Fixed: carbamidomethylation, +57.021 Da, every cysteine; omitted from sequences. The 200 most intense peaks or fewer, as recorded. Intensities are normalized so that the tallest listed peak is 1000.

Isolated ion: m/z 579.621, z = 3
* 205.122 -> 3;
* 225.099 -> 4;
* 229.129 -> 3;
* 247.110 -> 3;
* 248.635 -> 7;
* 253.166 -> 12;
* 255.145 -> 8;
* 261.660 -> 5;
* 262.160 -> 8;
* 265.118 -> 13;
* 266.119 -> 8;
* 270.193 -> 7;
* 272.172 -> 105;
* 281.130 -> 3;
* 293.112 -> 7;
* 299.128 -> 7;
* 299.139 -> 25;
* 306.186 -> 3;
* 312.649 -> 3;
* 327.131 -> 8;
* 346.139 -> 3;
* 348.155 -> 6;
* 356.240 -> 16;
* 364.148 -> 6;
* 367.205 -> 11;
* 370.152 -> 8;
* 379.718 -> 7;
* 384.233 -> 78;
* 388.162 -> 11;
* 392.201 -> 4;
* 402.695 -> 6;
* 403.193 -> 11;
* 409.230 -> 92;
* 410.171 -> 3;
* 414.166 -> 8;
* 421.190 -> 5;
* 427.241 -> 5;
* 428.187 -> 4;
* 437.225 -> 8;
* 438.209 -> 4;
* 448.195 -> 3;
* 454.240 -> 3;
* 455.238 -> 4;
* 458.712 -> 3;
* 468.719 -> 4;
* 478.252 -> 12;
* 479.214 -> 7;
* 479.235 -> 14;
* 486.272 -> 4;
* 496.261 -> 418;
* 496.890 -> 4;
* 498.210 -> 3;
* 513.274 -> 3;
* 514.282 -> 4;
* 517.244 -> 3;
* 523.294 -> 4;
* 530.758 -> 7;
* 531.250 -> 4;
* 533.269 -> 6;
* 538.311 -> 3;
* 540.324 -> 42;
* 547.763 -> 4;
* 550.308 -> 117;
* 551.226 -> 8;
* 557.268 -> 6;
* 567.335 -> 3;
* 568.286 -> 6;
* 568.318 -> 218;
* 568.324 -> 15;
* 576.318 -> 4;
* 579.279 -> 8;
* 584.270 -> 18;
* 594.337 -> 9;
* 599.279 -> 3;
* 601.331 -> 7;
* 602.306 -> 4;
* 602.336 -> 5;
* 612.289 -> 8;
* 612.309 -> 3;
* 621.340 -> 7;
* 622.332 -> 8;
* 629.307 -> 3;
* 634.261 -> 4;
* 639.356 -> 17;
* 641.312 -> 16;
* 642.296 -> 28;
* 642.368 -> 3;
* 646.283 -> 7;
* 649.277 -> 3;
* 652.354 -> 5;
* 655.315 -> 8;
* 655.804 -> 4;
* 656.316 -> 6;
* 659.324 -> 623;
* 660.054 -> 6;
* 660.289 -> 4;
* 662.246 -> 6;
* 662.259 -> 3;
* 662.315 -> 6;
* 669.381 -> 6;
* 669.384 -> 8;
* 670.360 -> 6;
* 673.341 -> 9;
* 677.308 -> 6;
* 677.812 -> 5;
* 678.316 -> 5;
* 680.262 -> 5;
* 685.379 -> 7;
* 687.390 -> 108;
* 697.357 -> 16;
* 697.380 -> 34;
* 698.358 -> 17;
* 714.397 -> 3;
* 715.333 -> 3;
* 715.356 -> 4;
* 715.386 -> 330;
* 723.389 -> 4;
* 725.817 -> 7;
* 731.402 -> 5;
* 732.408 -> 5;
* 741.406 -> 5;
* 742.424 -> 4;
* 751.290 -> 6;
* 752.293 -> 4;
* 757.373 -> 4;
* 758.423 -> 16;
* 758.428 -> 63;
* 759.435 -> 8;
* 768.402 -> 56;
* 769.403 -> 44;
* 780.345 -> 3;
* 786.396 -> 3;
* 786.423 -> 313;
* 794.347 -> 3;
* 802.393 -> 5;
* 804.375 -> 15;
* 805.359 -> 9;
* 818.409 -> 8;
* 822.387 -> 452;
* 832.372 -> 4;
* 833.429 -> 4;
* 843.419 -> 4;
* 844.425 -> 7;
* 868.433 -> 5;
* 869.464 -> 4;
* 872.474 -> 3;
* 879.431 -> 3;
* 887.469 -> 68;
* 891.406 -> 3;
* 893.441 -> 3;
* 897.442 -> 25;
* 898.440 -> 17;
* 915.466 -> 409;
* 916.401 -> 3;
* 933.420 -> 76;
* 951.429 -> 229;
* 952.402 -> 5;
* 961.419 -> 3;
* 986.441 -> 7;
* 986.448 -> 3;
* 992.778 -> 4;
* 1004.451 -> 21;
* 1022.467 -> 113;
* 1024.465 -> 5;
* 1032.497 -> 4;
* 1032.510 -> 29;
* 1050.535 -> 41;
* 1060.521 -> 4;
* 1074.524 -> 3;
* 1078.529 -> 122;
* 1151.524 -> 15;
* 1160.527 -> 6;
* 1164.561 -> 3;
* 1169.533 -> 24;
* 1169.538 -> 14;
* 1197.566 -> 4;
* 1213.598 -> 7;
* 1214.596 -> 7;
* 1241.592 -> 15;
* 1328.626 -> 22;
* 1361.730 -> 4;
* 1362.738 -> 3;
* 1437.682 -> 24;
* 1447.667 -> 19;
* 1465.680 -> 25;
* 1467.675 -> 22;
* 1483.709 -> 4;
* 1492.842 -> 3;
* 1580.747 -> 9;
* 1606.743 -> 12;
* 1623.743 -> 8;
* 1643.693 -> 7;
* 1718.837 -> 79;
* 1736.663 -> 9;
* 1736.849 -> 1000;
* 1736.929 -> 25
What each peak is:
| m/z | ion |
|---|---|
| 272.172 | y2 +PR |
| 409.230 | y3 +H |
| 496.261 | y4 +S |
| 248.635 | y4++ |
| 659.324 | y5 +Y |
| 822.387 | y6 +Y |
| 951.429 | y7 +E |
| 1022.467 | y8 +A |
| 1169.538 | y9 +F |
| 677.308 | y11++ +PS |
| 270.193 | b2 +LR |
| 384.233 | b3 +N |
| 568.318 | b5 +PS |
| 715.386 | b6 +F |
| 786.423 | b7 +A |
| 915.466 | b8 +E |
| 1078.529 | b9 +Y |
| 1241.592 | b10 +Y |
| 1328.626 | b11 +S |
| 1465.680 | b12 +H |
| 255.145 | y2-NH3 |
| 392.201 | y3-NH3 |
| 478.252 | y4-H2O |
| 479.235 | y4-NH3 |
| 641.312 | y5-H2O |
| 642.296 | y5-NH3 |
| 804.375 | y6-H2O |
| 805.359 | y6-NH3 |
| 402.695 | y6-H2O++ |
| 933.420 | y7-H2O |
| 1004.451 | y8-H2O |
| 1151.524 | y9-H2O |
| 725.817 | y12-NH3++ |
| 1606.743 | y13-NH3 |
| 253.166 | b2-NH3 |
| 367.205 | b3-NH3 |
| 550.308 | b5-H2O |
| 697.380 | b6-H2O |
| 698.358 | b6-NH3 |
| 1060.521 | b9-H2O |
| 530.758 | b9-H2O++ |
| 531.250 | b9-NH3++ |
| 612.289 | b10-H2O++ |
| 655.804 | b11-H2O++ |
| 1447.667 | b12-H2O |
| 356.240 | a3 |
| 540.324 | a5 |
| 687.390 | a6 |
| 758.428 | a7 |
| 887.469 | a8 |
| 1050.535 | a9 |
| 1213.598 | a10 |
| 1437.682 | a12 |
| 1736.849 | precursor |
| 225.099 | internal SH |
| 265.118 | internal EY-CO |
| 293.112 | internal EY |
| 299.139 | internal YY-CO |
| 327.131 | internal YY |
| 346.139 | internal AEY-H2O |
| 348.155 | internal FAE |
| 364.148 | internal AEY |
| 370.152 | internal YSH-H2O |
| 388.162 | internal YSH |
| 414.166 | internal YYS |
| 455.238 | internal RNPS |
| 551.226 | internal YYSH |
| 677.812 | y11++ iso1 |
| 678.316 | y11++ iso2 |
| 759.435 | a7 iso1 |
| 1214.596 | a10 iso1 |
Candidate: LRNPSFAEYYSHPR - high
Molecular formula: C79H113N23O22; Theoretical neutral mass: 1735.8431 Da; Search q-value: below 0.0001; Precursor neutral mass: 1735.841 Da

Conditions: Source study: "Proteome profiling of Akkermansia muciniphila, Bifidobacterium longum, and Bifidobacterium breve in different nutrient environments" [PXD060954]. Species of origin: Akkermansia muciniphila ATCC BAA-835. Conditions of this sample: strain: ATCC BAA-835; treatment: monoculture; medium: BHI base medium; material: cell pellet; time: 24 h. Proteolysis: trypsin. Measured on timsTOF Pro.